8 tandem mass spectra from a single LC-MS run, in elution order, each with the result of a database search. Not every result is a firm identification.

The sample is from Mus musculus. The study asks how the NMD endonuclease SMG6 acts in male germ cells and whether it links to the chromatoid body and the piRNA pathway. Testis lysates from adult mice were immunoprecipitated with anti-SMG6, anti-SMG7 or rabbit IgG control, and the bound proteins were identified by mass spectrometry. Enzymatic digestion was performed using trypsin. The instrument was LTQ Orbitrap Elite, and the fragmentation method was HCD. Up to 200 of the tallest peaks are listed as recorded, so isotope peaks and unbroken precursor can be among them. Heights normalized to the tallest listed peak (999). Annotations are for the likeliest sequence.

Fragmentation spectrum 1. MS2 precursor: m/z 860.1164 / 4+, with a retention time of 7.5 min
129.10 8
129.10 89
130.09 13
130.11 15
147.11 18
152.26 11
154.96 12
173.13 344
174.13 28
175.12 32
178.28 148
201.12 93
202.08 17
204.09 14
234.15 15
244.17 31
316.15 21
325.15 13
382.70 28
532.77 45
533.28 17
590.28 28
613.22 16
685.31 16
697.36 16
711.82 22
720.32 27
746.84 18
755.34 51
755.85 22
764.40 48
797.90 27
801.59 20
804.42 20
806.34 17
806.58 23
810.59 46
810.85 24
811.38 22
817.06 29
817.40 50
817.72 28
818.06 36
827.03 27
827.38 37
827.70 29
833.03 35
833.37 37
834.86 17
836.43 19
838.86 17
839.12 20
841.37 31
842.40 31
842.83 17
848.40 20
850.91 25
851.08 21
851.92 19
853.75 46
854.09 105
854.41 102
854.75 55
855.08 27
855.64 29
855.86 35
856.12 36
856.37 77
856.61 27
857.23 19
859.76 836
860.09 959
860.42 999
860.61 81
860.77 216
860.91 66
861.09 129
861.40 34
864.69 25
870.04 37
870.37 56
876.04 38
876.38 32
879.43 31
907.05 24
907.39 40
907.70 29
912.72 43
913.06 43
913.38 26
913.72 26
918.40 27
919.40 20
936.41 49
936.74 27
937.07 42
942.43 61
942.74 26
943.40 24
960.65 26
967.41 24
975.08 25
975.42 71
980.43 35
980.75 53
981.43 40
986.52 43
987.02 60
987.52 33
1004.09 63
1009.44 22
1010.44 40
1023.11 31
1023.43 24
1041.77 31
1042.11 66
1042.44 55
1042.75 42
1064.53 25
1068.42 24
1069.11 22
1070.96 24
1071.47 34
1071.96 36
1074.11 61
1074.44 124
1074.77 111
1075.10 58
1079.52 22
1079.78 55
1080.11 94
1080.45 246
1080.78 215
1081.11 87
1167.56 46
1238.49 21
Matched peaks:
* 129.10 = y1-H2O
* 130.09 = y1-NH3
* 130.11 = y1-H2O+i
* 147.11 = y1
* 173.13 = a2
* 174.13 = a2+i
* 201.12 = b2
* 202.08 = int(GGS)
* 234.15 = y2
* 382.70 = y7^2
* 532.77 = y10^2
* 533.28 = y10^2+i
* 590.28 = y11^2
* 711.82 = y13^2
* 746.84 = y14-NH3^2
* 755.34 = y14^2
* 764.40 = y7
* 827.03 = y23^3
* 841.37 = y16^2
* 855.86 = precursor-NH3^4
* 856.12 = precursor-NH3^4+i
* 856.37 = precursor-NH3^4+2i
* 870.04 = y24^3
* 870.37 = y24^3+i
* 879.43 = y8
* 912.72 = y25^3
* 913.06 = y25^3+i
* 936.41 = y26^3
* 1041.77 = y30^3
* 1042.11 = y30^3+i
* 1042.44 = y30^3+2i
* 1064.53 = y10
* 1070.96 = y20^2
* 1071.47 = y20^2+i
* 1079.78 = y31^3
* 1080.11 = y31^3+i
* 1080.45 = y31^3+2i
* 1080.78 = y31^3+3i
Possible identities:
- SLNGGSDAQESNHPQHN(-17.03)GDSNEDGKDSREASSK, probability 0.35
- SLNGGSDAQESNHPQ(-17.03)HNGDSNEDGKDSREASSK, probability 0.30

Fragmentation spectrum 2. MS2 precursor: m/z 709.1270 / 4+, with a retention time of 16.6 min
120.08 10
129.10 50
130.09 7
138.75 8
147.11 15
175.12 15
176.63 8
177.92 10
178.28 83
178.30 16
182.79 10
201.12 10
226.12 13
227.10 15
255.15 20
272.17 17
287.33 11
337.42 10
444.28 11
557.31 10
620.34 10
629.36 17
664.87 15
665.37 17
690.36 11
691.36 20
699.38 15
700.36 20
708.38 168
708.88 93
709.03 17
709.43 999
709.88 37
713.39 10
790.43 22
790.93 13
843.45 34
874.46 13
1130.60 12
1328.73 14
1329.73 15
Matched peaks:
* 129.10 = y1-H2O
* 130.09 = y1-NH3
* 147.11 = y1
* 444.28 = y4
* 620.34 = b10-H2O^2
* 629.36 = b10^2
* 664.87 = b11^2
* 665.37 = b11^2+i
* 708.88 = precursor^4
* 713.39 = b12^2
* 790.43 = b14^2
* 790.93 = b14^2+i
* 843.45 = y8
* 1328.73 = b11
* 1329.73 = b11+i
Possible identities:
- RLC(+57.02)HLLVHVEAPPGPSPEPSSQPLSK picked at isotope +1, probability 0.90
PTMs: carbamidomethylation on C3 | Share of listed intensity explained: 18% | Protein match: Cullin-9 (Cul9, Q80TT8)

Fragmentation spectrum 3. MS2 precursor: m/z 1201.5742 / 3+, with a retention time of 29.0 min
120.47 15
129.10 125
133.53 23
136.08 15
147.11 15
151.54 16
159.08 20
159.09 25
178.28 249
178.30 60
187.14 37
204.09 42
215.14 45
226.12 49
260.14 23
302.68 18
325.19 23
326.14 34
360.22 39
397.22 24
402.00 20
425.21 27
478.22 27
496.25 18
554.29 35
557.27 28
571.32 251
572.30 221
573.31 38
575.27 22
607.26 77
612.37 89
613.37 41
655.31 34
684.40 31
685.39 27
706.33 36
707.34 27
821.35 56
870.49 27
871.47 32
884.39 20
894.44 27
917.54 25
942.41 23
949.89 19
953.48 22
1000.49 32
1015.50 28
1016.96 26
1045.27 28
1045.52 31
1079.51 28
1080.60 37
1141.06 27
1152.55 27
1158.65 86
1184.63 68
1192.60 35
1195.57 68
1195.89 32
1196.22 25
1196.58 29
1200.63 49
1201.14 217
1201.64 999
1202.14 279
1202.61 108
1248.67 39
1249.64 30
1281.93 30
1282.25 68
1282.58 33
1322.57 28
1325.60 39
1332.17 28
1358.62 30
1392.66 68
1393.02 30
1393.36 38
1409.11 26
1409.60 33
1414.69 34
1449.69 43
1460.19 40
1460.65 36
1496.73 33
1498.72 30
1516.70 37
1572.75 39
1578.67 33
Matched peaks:
* 129.10 = y1-H2O
* 136.08 = immonium Y
* 147.11 = y1
* 159.09 = immonium W
* 360.22 = y3
* 397.22 = int(WIP)
* 478.22 = b4
* 572.30 = y5
* 573.31 = y5+i
* 607.26 = b5
* 685.39 = y6
* 706.33 = b6
* 707.34 = b6+i
* 821.35 = b7
* 871.47 = y7
* 1000.49 = y8
* 1141.06 = y19^2
* 1195.57 = precursor-H2O^3
* 1195.89 = precursor-NH3^3
* 1196.22 = precursor-NH3^3+i
* 1322.57 = b11
* 1392.66 = y11-NH3
* 1496.73 = y12
* 1498.72 = y25^2
Possible identities:
- MSMKEVDEQMLNVQNKNSSYFVEWIPN(+0.98)NVK, probability 0.75

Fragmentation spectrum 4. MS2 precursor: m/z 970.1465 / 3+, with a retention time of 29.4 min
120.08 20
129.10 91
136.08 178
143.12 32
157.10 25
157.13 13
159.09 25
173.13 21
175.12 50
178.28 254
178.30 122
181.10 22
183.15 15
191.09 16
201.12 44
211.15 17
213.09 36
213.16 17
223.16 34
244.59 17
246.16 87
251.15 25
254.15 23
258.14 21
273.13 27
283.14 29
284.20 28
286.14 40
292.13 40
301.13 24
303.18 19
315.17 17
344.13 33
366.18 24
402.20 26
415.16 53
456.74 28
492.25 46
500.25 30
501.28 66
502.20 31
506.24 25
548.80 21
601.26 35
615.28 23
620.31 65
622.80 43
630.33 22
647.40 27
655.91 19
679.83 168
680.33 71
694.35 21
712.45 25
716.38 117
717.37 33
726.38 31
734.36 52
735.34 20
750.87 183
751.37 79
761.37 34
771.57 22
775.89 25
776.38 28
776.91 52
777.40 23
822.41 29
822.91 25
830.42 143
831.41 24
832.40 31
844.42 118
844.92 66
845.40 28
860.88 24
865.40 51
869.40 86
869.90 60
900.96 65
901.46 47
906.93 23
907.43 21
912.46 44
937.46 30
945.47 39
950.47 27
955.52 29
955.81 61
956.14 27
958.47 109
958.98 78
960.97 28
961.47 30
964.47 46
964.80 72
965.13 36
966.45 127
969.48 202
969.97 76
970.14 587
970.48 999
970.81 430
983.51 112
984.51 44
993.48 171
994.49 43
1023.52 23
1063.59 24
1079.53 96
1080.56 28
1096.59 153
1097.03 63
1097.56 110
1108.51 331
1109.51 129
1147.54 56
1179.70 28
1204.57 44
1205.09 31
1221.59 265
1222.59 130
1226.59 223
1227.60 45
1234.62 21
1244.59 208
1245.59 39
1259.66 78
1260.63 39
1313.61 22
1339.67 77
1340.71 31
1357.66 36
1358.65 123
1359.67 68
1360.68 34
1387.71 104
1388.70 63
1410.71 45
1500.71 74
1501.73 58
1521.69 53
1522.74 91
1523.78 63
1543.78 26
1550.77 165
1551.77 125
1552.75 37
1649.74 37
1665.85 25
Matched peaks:
* 129.10 = a1
* 136.08 = immonium Y
* 157.10 = b1
* 159.09 = immonium W
* 175.12 = y1
* 183.15 = int(PL-CO)
* 211.15 = int(PL)
* 223.16 = int(HI-CO)
* 246.16 = y2
* 251.15 = int(HI)
* 258.14 = b2
* 273.13 = int(YH-CO)
* 292.13 = int(YQ)
* 301.13 = int(YH)
* 456.74 = b7^2
* 492.25 = b8^2
* 501.28 = b4
* 506.24 = y4
* 548.80 = b9^2
* 630.33 = b10^2
* 679.83 = y11^2
* 680.33 = y11^2+i
* 694.35 = b11^2
* 716.38 = y6
* 726.38 = b6
* 761.37 = y12^2
* 775.89 = b12^2
* 776.38 = b12^2+i
* 830.42 = y7
* 844.42 = b13^2
* 844.92 = b13^2+i
* 900.96 = b14^2
* 901.46 = b14^2+i
* 906.93 = y14^2
* 907.43 = y14^2+i
* 912.46 = b7
* 958.47 = b15^2
* 958.98 = b15^2+i
* 964.47 = precursor-NH3^3
* 964.80 = precursor-NH3^3+i
* 965.13 = precursor-NH3^3+2i
* 970.14 = precursor^3
* 970.48 = precursor^3+i
* 970.81 = precursor^3+2i
* 983.51 = b8
* 984.51 = b8+i
* 993.48 = y8
* 994.49 = y8+i
* 1096.59 = b9
* 1097.03 = b17^2
* 1108.51 = y9
* 1109.51 = y9+i
* 1147.54 = y18-NH3^2
* 1204.57 = y19^2
* 1221.59 = y10
* 1222.59 = y10+i
* 1259.66 = b10
* 1358.65 = y11
* 1359.67 = y11+i
* 1360.68 = y11+2i
* 1387.71 = b11
* 1388.70 = b11+i
* 1521.69 = y12
* 1550.77 = b12
* 1551.77 = b12+i
Possible identities:
- (+43.01)-LTSRPQWALYQYHIDYNPLMEAR, probability 0.50

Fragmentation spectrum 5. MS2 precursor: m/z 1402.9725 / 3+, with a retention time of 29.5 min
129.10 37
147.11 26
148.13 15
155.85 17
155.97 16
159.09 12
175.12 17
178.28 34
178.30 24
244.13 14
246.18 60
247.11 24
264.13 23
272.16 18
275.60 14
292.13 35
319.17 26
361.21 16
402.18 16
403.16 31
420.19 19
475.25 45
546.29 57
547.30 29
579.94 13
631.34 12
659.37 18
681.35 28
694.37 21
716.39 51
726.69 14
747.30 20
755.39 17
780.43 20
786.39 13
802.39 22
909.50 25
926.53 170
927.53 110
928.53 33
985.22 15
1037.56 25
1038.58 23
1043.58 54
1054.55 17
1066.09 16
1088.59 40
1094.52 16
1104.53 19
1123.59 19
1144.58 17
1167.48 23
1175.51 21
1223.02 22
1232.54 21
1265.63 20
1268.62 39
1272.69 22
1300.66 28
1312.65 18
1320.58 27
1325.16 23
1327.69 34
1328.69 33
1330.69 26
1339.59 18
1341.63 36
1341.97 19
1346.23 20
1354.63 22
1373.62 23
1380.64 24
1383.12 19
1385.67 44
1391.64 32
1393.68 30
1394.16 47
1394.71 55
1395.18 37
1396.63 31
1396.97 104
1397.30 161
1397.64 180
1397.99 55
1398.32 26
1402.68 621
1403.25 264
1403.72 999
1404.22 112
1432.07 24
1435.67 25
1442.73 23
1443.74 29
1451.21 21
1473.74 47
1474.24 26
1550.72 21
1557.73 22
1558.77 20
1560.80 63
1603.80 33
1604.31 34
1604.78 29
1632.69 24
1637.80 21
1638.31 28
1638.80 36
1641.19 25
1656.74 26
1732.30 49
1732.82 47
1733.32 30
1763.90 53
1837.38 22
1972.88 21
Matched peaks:
* 129.10 = y1-H2O
* 147.11 = y1
* 159.09 = immonium W
* 246.18 = y2
* 264.13 = a2
* 292.13 = b2
* 361.21 = y3
* 402.18 = b3-H2O
* 403.16 = b3-NH3
* 420.19 = b3
* 475.25 = y4
* 546.29 = y5
* 547.30 = y5+i
* 659.37 = y6
* 716.39 = y7
* 747.30 = b7-NH3
* 909.50 = y9-NH3
* 926.53 = y9
* 927.53 = y9+i
* 928.53 = y9+2i
* 1037.56 = y10-NH3
* 1223.02 = b21-NH3^2
* 1327.69 = y12
* 1328.69 = y12+i
* 1341.63 = y23^2
* 1396.63 = precursor-NH3^3
* 1396.97 = precursor-NH3^3+i
* 1397.30 = precursor-NH3^3+2i
* 1397.64 = precursor-NH3^3+3i
* 1442.73 = y13
* 1443.74 = y13+i
Possible identities:
- QYQTGGEMAQKDWC(+57.02)FSTSKDIWDDSWQPLGLANDVK picked at isotope +2, probability 0.85
PTMs: carbamidomethylation on C14 | Share of listed intensity explained: 27% | Protein match: Tudor domain-containing protein 5 (Tdrd5, Q5VCS6)

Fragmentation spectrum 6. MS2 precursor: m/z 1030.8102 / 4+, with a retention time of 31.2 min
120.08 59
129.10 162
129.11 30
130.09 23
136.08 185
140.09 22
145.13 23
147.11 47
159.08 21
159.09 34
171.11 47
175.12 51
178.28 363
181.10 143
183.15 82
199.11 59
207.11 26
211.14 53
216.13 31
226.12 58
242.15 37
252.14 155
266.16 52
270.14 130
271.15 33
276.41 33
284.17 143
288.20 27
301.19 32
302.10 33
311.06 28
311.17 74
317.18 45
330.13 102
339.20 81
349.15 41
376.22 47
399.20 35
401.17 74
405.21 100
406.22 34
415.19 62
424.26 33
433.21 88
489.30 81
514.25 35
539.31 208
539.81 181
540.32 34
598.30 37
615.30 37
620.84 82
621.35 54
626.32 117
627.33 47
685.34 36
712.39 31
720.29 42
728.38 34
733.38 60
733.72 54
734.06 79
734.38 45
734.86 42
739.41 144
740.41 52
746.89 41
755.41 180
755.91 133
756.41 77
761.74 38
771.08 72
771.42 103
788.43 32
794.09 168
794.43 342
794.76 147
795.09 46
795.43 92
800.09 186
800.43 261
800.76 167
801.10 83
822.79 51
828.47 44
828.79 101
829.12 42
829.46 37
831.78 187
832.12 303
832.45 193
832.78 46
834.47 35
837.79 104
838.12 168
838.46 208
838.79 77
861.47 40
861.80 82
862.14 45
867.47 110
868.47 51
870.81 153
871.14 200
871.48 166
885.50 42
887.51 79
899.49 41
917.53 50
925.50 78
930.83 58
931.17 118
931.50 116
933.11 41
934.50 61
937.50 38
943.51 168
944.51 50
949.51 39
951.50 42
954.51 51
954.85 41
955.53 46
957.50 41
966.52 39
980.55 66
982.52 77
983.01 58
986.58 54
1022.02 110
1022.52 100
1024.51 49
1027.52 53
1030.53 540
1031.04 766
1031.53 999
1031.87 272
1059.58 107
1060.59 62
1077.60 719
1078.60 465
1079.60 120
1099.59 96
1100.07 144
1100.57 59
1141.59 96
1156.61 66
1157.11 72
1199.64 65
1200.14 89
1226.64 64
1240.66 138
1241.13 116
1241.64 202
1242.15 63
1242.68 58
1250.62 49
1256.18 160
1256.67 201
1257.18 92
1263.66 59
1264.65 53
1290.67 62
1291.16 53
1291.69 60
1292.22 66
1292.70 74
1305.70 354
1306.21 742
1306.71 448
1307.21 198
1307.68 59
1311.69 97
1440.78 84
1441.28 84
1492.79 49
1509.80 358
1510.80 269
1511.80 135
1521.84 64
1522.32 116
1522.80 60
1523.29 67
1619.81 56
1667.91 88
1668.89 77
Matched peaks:
* 120.08 = immonium F
* 129.10 = y1-H2O
* 130.09 = y1-NH3
* 136.08 = immonium Y
* 147.11 = y1
* 171.11 = int(PT-CO)
* 181.10 = int(PT-H2O)
* 183.15 = int(LP-CO)
* 199.11 = int(PT)
* 211.14 = int(LP)
* 216.13 = int(SK)
* 252.14 = int(PTA-H2O)
* 266.16 = y2-H2O
* 270.14 = int(PTA)
* 271.15 = int(PTA)+i
* 284.17 = y2
* 302.10 = int(DDA)
* 317.18 = int(TSK)
* 330.13 = b3
* 339.20 = int(PLQ)
* 376.22 = int(YLV)
* 399.20 = y3
* 401.17 = b4
* 415.19 = int(DDAL)
* 433.21 = int(PTAY)
* 514.25 = b5
* 539.31 = y9^2
* 539.81 = y9^2+i
* 615.30 = b6
* 620.84 = y10^2
* 621.35 = y10^2+i
* 626.32 = y5
* 627.33 = y5+i
* 739.41 = y6
* 740.41 = y6+i
* 746.89 = y13-NH3^2
* 755.41 = y13^2
* 755.91 = y13^2+i
* 756.41 = y13^2+2i
* 771.08 = b20^3
* 771.42 = b20^3+i
* 800.09 = b21^3
* 800.43 = b21^3+i
* 800.76 = b21^3+2i
* 801.10 = b21^3+3i
* 837.79 = b22^3
* 838.12 = b22^3+i
* 838.46 = b22^3+2i
* 838.79 = b22^3+3i
* 867.47 = y7
* 868.47 = y7+i
* 870.81 = b23^3
* 871.14 = b23^3+i
* 871.48 = b23^3+2i
* 925.50 = b9-H2O
* 943.51 = b9
* 944.51 = b9+i
* 980.55 = y8
* 982.52 = b17^2
* 1059.58 = y27^3
* 1077.60 = y9
* 1078.60 = y9+i
* 1079.60 = y9+2i
* 1199.64 = b21^2
* 1200.14 = b21^2+i
* 1240.66 = y10
* 1256.18 = b22^2
* 1256.67 = b22^2+i
* 1257.18 = b22^2+2i
* 1305.70 = b23^2
* 1306.21 = b23^2+i
* 1306.71 = b23^2+2i
* 1307.21 = b23^2+3i
* 1492.79 = y13-NH3
* 1509.80 = y13
* 1510.80 = y13+i
* 1511.80 = y13+2i
Possible identities:
- VDDALTSKLPMFYLVNRPHISLVPTAYPLQINLDHK picked at isotope +1, probability 0.98
PTMs: none | Share of listed intensity explained: 51% | Protein match: Adenosine deaminase domain-containing protein 1 (Adad1, Q5SUE7)

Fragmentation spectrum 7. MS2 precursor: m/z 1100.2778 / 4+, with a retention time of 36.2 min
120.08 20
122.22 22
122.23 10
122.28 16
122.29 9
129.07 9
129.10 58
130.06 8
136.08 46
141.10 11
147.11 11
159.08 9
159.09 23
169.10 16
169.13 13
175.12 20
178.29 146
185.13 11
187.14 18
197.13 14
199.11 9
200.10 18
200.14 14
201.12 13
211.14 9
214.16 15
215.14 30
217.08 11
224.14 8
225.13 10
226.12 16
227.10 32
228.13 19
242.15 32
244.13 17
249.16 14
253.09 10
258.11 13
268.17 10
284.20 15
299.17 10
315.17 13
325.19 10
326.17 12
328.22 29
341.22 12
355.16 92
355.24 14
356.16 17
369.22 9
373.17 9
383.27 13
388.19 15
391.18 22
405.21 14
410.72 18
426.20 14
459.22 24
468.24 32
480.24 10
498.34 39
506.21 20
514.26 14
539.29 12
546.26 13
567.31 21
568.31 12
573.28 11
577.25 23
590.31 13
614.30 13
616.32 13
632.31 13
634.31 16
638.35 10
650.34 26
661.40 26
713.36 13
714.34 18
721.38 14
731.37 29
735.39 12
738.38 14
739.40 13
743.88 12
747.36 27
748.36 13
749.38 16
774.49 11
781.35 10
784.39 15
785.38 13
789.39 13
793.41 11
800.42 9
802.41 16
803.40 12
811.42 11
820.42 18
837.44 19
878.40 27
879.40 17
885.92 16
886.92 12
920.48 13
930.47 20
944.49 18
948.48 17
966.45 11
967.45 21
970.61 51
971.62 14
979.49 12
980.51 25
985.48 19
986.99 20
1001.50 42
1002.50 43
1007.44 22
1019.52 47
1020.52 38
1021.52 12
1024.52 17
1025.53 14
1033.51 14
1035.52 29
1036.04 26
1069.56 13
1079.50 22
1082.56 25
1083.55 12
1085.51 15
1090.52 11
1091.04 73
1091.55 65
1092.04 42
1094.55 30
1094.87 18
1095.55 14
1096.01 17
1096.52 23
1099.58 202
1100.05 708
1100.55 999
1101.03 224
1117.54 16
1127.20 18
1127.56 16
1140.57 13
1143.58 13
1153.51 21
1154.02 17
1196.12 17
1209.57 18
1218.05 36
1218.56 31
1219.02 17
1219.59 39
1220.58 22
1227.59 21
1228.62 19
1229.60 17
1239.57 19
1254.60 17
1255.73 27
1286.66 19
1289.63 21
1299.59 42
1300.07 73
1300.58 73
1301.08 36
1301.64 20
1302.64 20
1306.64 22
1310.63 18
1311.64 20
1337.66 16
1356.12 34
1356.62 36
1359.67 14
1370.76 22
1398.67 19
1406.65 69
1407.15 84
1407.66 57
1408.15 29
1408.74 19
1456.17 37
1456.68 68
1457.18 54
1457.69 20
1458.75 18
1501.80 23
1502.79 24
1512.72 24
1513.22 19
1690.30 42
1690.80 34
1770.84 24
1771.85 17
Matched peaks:
* 136.08 = immonium Y
* 214.16 = a2
* 224.14 = b2-H2O
* 225.13 = b2-NH3
* 242.15 = b2
* 299.17 = int(VAQ)
* 315.17 = int(ADK)
* 355.16 = int(PEQ)
* 356.16 = int(PEQ)+i
* 373.17 = y3-H2O
* 388.19 = b3-NH3
* 391.18 = y3
* 405.21 = b3
* 426.20 = int(QAPE)
* 459.22 = b4-NH3
* 468.24 = int(PEQI)
* 506.21 = y4
* 546.26 = b5-NH3
* 567.31 = int(PEQIV)
* 568.31 = int(PEQIV)+i
* 577.25 = y5
* 632.31 = b6-H2O
* 731.37 = b7-H2O
* 747.36 = y7
* 749.38 = b7
* 802.41 = b8-H2O
* 803.40 = b8-NH3
* 820.42 = b8
* 878.40 = y8
* 879.40 = y8+i
* 885.92 = y16^2
* 930.47 = b9-H2O
* 948.48 = b9
* 967.45 = y17^2
* 1001.50 = b10-H2O
* 1002.50 = b10-NH3
* 1007.44 = y9
* 1019.52 = b10
* 1020.52 = b10+i
* 1021.52 = b10+2i
* 1096.01 = y19^2
* 1096.52 = y19^2+i
* 1153.51 = y20^2
* 1154.02 = y20^2+i
* 1218.05 = y21^2
* 1218.56 = y21^2+i
* 1219.59 = y11
* 1227.59 = b12-H2O
* 1299.59 = y22^2
* 1306.64 = y12
* 1356.12 = y23^2
* 1356.62 = y23^2+i
* 1406.65 = y24^2
* 1407.15 = y24^2+i
* 1407.66 = y24^2+2i
* 1408.15 = y24^2+3i
* 1456.17 = y25^2
* 1456.68 = y25^2+i
* 1457.18 = y25^2+2i
* 1512.72 = y26^2
* 1513.22 = y26^2+i
* 1770.84 = y16
* 1771.85 = y16+i
Possible identities:
- QLYASSVAQAPEQIVTLYEDEQYPVHMSLVEMGLADKDE picked at isotope +1, probability 0.98
PTMs: none | Share of listed intensity explained: 27% | Protein match: RING finger protein 17 (Rnf17, Q99MV7)

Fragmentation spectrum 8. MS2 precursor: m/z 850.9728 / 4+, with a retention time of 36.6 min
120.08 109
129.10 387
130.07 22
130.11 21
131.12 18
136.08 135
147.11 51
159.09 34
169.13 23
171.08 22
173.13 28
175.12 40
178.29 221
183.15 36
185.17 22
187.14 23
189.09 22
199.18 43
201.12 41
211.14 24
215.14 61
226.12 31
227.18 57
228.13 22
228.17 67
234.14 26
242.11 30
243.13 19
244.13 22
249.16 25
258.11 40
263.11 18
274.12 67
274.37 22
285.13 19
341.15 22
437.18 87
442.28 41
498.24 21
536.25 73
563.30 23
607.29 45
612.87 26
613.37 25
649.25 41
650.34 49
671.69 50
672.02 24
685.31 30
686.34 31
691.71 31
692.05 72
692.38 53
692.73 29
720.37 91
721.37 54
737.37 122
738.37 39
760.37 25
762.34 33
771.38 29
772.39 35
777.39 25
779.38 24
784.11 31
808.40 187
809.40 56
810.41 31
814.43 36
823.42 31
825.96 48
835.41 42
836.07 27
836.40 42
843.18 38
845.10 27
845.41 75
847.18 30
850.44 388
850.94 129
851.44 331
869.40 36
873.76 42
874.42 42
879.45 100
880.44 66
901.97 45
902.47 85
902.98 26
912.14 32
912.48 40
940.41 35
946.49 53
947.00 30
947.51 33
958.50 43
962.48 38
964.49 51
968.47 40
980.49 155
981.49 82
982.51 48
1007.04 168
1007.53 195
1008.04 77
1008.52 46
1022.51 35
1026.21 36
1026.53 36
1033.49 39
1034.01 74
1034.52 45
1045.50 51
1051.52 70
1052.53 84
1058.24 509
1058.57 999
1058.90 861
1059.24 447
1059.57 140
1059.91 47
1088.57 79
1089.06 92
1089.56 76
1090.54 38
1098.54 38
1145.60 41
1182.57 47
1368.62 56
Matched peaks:
* 120.08 = immonium F
* 136.08 = immonium Y
* 175.12 = y1
* 211.14 = b2-NH3
* 228.13 = b4-NH3^2
* 228.17 = b2
* 442.28 = y4
* 612.87 = b11^2
* 671.69 = y17^3
* 672.02 = y17^3+i
* 825.96 = y28^4
* 845.41 = y14^2
* 901.97 = y15^2
* 902.47 = y15^2+i
* 958.50 = y16^2
* 1007.04 = y17^2
* 1007.53 = y17^2+i
* 1008.04 = y17^2+2i
* 1058.24 = y27^3
* 1058.57 = y27^3+i
* 1058.90 = y27^3+2i
* 1059.24 = y27^3+3i
* 1088.57 = y18^2
* 1089.06 = y18^2+i
* 1089.56 = y18^2+2i
Possible identities:
- VKPFVVRDAVIYPILVEFTREVEEEPGLR picked at isotope +1, probability 0.90
PTMs: none | Share of listed intensity explained: 43% | Protein match: Hypoxia up-regulated protein 1 (Hyou1, Q9JKR6)